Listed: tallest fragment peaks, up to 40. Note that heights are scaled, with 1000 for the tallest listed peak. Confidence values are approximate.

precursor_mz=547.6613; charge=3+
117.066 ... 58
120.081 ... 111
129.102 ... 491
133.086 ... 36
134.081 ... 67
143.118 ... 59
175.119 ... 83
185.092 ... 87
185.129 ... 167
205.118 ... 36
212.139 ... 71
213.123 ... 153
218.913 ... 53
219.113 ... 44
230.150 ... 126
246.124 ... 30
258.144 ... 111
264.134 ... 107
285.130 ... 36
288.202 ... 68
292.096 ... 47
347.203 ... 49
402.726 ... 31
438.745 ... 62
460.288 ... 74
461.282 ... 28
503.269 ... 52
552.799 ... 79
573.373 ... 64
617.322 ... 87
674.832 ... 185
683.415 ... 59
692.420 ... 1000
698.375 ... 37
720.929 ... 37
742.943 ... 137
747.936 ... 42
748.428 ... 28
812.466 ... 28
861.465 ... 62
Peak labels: y_1 +R = 175.119, y_3 +AT = 347.203, y_4 +L = 460.288, y_5 +I = 573.373, y_12++ = 692.420, y_13++ +T = 742.943, b_2 +(+57.02)-VT = 258.144, b_12++ = 683.415, a_1 = 129.102, a_2 = 230.150, int. LA = 185.129
Rank 1: (+57.02)-VTPTRTEIIILATR
Certainty: highly likely
Other candidates: none
Modifications: carbamidomethylation on the N-terminus
Theoretical neutral mass: 1639.9621 Da
Explained intensity: 56%
Bond coverage: 7 of 13
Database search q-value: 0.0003
From protein: Small ribosomal subunit protein uS3 (RPS3, P23396)
Residues: 41-54
Protein's organism: Homo sapiens
Precursor neutral mass: 1639.962 Da

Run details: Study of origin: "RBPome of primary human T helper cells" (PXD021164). Organism(s): Homo sapiens. Experimental condition: material: CD4+ T helper cells (TH0 culture); treatment: UV crosslinking; extract: oligo-dT RNA interactome capture eluate, RNase treated. Proteins were proteolysed with trypsin. The mass spectrometer used was Q Exactive HF, with HCD as the fragmentation method.